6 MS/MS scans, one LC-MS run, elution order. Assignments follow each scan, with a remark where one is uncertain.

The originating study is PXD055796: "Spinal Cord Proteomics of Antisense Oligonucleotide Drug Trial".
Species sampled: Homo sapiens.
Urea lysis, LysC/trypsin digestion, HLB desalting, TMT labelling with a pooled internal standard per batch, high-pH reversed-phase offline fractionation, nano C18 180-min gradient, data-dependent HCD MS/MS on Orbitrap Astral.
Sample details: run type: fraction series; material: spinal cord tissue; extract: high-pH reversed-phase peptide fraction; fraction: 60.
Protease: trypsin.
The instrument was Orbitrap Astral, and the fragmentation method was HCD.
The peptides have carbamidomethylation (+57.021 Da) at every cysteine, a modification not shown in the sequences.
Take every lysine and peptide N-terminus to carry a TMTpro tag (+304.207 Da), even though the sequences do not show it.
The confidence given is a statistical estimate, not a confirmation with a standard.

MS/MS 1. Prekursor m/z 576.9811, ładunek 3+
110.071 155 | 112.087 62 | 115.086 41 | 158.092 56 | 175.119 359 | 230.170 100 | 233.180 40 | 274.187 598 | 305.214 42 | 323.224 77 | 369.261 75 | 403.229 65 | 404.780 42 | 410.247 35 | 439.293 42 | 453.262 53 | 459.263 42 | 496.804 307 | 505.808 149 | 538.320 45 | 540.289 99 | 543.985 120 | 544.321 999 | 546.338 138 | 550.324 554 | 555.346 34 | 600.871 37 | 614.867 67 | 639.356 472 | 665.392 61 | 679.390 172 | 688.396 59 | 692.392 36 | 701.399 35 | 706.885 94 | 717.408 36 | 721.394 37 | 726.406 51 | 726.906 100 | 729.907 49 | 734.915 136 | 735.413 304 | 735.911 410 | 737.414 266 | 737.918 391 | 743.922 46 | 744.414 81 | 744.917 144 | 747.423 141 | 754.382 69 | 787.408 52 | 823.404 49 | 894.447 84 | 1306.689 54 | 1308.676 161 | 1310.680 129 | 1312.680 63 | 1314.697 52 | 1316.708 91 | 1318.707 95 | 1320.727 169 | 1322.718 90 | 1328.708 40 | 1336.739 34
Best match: KAS(+79.97)DVHEVR
Match probability: 0.99
PTMs: phosphorylation on S3
Calculated monoisotopic mass: 1727.9217 Da
Error: -0.1 ppm
Explained intensity: 45%
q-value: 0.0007
Source protein: Pyruvate kinase PKM (PKM, P14618)
Taxon: Homo sapiens
What each peak is: 175.119 = y1+; 274.187 = y2+; 403.229 = y3+; 540.289 = y4+; 639.356 = y5+; 754.382 = y6+; 369.261 = b1++; 404.780 = b2++; 158.092 = y1-NH3+; 823.404 = y7-H3PO4+; 894.447 = y8-H3PO4+; 439.293 = b3-H3PO4++; 496.804 = b4-H3PO4++; 546.338 = b5-H3PO4++; 614.867 = b6-H3PO4++; 679.390 = b7-H3PO4++; 544.321 = p-H3PO4+++; 110.071 = immonium H; 112.087 = immonium R-NH3; 305.214 = tag ion

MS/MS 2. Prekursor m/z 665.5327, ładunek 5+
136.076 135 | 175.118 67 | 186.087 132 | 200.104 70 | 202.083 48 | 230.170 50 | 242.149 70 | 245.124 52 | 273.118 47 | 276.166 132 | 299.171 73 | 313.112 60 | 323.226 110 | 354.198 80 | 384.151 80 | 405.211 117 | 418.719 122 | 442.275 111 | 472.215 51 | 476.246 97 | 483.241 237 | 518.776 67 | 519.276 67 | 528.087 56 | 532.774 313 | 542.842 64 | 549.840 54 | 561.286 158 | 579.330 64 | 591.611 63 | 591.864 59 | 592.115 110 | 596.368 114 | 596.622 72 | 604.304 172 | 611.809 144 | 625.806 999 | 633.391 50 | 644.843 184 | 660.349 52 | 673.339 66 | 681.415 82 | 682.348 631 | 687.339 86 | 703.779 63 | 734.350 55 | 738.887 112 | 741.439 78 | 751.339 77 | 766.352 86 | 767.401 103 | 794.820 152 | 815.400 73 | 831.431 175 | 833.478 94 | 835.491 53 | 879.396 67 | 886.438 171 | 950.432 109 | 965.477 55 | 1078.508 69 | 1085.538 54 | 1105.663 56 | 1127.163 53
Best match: HHQEEVGELLGQIQGSGAAQAQM(+15.99)QAETR
Match probability: 0.99
PTMs: oxidation on M23
Calculated monoisotopic mass: 3322.6285 Da
Error: -0.4 ppm
Explained intensity: 66%
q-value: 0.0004
Source protein: Neurofilament heavy polypeptide (NEFH, P12036)
Taxon: Homo sapiens
What each peak is: 175.118 = y1+; 276.166 = y2+; 405.211 = y3+; 476.246 = y4+; 604.304 = y5+; 751.339 = y6+; 879.396 = y7+; 950.432 = y8+; 442.275 = b1+; 579.330 = b2+; 354.198 = b3++; 418.719 = b4++; 965.477 = b5+; 483.241 = b5++; 532.774 = b6++; 561.286 = b7++; 625.806 = b8++; 682.348 = b9++; 738.887 = b10++; 767.401 = b11++; 831.431 = b12++; 687.339 = y6-CH4SO+; 815.400 = y7-CH4SO+; 886.438 = y8-CH4SO+; 766.352 = y15-H2O++; 673.339 = b9-H2O++; 186.087 = GQ internal; 200.104 = AQ internal; 202.083 = GSG internal; 242.149 = QI internal; 273.118 = QGS internal; 299.171 = LGQ internal

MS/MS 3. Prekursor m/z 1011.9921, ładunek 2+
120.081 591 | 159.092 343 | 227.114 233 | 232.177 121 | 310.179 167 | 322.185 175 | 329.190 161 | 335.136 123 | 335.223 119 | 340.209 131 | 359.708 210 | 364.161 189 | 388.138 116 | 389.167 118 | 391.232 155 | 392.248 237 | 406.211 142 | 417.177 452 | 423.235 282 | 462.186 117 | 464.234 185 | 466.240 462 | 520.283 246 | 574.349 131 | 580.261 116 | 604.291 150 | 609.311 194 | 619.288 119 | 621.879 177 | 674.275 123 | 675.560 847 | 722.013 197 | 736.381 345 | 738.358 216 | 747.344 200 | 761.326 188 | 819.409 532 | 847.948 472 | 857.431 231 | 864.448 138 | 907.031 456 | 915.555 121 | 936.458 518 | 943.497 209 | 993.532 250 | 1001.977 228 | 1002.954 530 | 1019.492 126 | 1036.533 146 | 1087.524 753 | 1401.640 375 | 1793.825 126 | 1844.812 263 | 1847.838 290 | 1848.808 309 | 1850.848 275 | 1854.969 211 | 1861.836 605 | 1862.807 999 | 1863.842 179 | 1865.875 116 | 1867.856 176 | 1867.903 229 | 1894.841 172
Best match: SETNAETFTEWTFR
Match probability: 0.99
PTMs: only the fixed ones
Calculated monoisotopic mass: 2021.9655 Da
Error: +2.0 ppm
Explained intensity: 28%
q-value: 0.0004
Source protein: Sodium channel regulatory subunit beta-1 (SCN1B, Q07699)
Taxon: Homo sapiens
What each peak is: 322.185 = y2+; 423.235 = y3+; 609.311 = y4+; 738.358 = y5+; 1087.524 = y8+; 1401.640 = y11+; 392.248 = b1+; 736.381 = b4+; 936.458 = b6+; 406.211 = y3-NH3+; 1019.492 = b7-H2O+; 417.177 = TEW internal; 120.081 = immonium F; 159.092 = immonium W

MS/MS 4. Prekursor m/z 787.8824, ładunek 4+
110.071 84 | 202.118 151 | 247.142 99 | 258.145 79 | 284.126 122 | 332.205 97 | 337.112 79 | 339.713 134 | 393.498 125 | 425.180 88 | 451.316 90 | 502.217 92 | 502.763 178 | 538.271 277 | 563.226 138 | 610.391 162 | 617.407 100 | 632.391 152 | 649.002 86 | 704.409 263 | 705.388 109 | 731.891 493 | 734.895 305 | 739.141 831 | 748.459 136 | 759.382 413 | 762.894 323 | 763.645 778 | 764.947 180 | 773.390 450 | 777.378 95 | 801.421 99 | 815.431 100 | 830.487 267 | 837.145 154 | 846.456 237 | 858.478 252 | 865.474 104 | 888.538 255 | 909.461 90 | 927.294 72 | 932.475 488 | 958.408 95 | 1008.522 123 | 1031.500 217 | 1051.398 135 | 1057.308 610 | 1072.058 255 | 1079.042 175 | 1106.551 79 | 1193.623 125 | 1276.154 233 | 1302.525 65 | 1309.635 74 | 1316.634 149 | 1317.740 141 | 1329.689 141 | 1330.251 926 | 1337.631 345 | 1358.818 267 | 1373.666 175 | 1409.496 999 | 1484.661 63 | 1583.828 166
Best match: no peptide assigned

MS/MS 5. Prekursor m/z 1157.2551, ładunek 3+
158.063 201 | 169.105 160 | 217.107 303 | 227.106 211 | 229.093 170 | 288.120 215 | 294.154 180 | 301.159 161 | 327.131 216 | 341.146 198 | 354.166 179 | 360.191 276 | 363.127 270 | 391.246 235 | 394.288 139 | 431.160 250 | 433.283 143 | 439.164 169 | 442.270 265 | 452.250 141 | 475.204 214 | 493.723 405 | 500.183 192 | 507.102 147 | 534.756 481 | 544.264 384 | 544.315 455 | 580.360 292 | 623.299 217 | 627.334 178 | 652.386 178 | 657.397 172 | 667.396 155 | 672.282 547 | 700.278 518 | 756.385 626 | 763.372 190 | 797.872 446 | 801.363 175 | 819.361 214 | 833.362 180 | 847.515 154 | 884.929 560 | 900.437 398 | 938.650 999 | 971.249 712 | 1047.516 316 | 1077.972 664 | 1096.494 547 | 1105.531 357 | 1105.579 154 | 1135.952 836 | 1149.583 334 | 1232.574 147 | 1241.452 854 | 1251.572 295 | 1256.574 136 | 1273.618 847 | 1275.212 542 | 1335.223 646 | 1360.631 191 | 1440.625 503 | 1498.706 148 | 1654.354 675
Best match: none found

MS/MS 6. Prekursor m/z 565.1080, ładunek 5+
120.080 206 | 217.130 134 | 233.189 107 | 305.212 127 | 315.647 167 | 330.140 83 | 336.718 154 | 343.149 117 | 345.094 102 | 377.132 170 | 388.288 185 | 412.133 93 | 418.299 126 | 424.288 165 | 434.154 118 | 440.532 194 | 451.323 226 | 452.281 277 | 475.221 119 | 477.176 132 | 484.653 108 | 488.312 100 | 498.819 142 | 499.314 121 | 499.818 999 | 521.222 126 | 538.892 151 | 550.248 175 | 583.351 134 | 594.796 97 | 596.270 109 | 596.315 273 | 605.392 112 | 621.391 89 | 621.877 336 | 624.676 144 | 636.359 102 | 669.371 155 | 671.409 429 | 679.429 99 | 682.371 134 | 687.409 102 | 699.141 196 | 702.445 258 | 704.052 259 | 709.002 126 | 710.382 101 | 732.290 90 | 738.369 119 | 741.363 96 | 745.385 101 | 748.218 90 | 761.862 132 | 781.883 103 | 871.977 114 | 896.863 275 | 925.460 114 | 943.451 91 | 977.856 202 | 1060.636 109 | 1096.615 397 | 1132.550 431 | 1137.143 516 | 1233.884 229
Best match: unidentified